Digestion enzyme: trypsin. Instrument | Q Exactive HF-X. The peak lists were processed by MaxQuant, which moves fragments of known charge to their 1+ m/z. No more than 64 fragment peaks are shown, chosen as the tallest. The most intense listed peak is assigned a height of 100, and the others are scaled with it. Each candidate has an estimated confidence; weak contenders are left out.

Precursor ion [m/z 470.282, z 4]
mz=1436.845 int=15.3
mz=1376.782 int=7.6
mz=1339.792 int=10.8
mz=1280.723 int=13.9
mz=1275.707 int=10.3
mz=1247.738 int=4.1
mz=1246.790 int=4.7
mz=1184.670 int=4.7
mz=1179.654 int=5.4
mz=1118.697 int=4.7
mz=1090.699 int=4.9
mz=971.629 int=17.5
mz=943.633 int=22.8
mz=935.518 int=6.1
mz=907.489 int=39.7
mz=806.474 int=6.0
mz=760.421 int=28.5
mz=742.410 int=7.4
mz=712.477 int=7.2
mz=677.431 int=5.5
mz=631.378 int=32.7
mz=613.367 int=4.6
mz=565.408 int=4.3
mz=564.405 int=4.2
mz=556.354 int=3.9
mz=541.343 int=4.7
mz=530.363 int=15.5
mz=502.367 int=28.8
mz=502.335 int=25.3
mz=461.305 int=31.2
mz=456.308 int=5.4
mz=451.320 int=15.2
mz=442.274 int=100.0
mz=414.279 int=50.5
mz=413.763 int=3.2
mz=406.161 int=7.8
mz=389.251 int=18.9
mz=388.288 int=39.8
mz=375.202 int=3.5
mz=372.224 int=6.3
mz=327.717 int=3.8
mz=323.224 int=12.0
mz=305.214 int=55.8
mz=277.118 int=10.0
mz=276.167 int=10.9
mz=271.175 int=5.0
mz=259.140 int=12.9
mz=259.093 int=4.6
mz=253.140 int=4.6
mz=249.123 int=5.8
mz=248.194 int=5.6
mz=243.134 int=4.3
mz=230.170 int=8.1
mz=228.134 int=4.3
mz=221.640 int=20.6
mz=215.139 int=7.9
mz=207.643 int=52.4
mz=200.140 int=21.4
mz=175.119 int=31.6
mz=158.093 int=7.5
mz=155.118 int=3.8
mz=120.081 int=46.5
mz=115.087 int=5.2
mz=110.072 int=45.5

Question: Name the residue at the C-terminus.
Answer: Arginine (R)

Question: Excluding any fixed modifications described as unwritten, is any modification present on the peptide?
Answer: Yes, it carries a TMTpro tag on the N-terminus and a TMTpro tag on K3.

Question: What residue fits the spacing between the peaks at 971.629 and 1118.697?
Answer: It works out to 147.068, which fits phenylalanine (F) (residue mass 147.068).

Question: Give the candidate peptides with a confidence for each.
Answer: (tmtpro)-HPK(tmtpro)FEEILTR
Estimated probability: 0.99

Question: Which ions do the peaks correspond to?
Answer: b1 442.27; tag ion 305.21; a1 414.28; imm. F 120.08; imm. H 110.07; y7 907.49; y5 631.38; y1 175.12; int. PK(tmtpro)-CO 502.37; y6 760.42; y4 502.34; a3 943.63; b1 2+ 221.64; y3 389.25; b3 971.63; int. PK(tmtpro) 530.36; y9 1436.85; y2-NH3 259.14; y2 276.17; y8 1339.79; int. FE 277.12; int. LT 215.14; int. FEE 406.16; b6 1376.78; y1-NH3 158.09; y6-H2O 742.41; y3-NH3 372.22; int. PK(tmtpro)FEE 935.52; int. PK(tmtpro)FE 806.47; int. FE-CO 249.12; int. PK(tmtpro)F 677.43; a4 1090.70; b4 1118.70; y5-H2O 613.37; int. EE 259.09; int. EI 243.13; b5 1247.74